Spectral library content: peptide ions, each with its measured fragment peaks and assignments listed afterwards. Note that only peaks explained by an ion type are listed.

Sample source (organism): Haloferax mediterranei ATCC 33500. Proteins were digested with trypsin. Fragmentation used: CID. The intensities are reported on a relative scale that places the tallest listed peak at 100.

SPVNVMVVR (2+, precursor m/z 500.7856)
70.064=89 "P immonium";72.079=100 "V immonium";157.096=30 "a2";175.118=65 "y1";185.090=30 "b2";816.468=26 "y7"
P(correct): 99%

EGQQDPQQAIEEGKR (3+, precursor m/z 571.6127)
70.064=13 "P immonium";84.044=31 "E-H2O immonium";86.096=8 "L/I immonium";101.070=70 "Q immonium";159.077=11 "a2";169.060=7 "b2-H2O";175.117=15 "y1";186.089=22 "int. GQ";
226.119=14 "int. PQ";297.120=48 "b3-H2O";314.143=26 "int. GQQ";315.131=14 "b3";366.202=8 "y6++";425.176=16 "b4-H2O";457.239=8 "y8-NH3++";489.276=9 "y4";
529.786=8 "y9++";540.200=21 "b5-H2O";578.311=100 "y10++";618.327=16 "y5";635.824=42 "y11++";690.846=13 "y12-H2O++";691.339=18 "y12-NH3++";699.852=36 "y12++";
731.403=12 "y6";763.878=7 "y13++";802.444=11 "y7";930.487=8 "y8"
P(correct): 99%

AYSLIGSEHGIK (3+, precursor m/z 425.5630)
84.080=7 "K-NH3 immonium";86.096=93 "L/I immonium";130.086=4 "y1-NH3";136.075=100 "Y immonium";173.128=42 "int. SL-CO";201.123=27 "int. SL";207.112=84 "a2";235.106=27 "b2";
304.126=4 "b3-H2O";317.216=9 "y3";322.139=5 "b3";364.187=10 "y7++";419.557=28 "precursor-H2O+++";420.730=30 "y8++";477.267=14 "y9++";511.782=11 "y10-H2O++";
520.789=66 "y10++";602.323=9 "y11++";670.358=9 "y6";727.373=48 "y7";840.457=21 "y8"
P(correct): 99%